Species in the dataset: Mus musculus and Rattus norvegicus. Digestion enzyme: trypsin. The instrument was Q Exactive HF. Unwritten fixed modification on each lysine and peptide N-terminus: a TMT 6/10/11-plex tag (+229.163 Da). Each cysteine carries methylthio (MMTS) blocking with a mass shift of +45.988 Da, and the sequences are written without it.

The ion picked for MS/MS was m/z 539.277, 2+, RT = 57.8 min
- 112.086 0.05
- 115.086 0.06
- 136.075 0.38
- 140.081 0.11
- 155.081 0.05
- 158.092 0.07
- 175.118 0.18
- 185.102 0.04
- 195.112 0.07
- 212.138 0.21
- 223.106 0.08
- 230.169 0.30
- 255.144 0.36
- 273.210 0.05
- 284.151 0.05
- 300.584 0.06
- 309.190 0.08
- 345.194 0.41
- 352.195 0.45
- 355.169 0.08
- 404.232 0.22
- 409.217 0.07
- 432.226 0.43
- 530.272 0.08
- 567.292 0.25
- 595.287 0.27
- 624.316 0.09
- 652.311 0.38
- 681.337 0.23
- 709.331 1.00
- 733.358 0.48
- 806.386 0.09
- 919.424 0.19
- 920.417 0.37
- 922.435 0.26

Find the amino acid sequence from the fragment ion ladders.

Neutral mass 1076.539 Da (precursor m/z 539.277, 2+).

Here is the b series, read from the N-terminus and starting from a proton (1.007):
b1 345.194: +344.187 = D with the terminal +229.16
b2 432.226: +87.032 = S
b3 595.287: +163.061 = Y
b4 652.311: +57.024 = G
b5 709.331: +57.020 = G
b6 806.386: +97.055 = P
Delta (MH+ - H2O - last b): 253.15 = a gap consistent with P + R

What the steps support is DSYGGP[253.15]; they leave the rest open.

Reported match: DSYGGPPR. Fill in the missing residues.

253.15 Da is PR, whose residues add up to 253.154.
Whole peptide: calculated 1076.545 Da, measured 1076.539.

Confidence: 0.99
Ion assignments:
175.118 → y1
733.358 → y7
345.194 → b1
432.226 → b2
595.287 → b3
652.311 → b4
709.331 → b5
806.386 → b6
158.092 → y1-NH3
255.144 → y2-NH3
352.195 → y3-NH3
409.217 → y4-NH3
404.232 → a2
567.292 → a3
624.316 → a4
681.337 → a5
530.272 → parent-H2O++
155.081 → internal GP
195.112 → internal PP
112.086 → immonium R-NH3
136.075 → immonium Y
230.169 → whole tag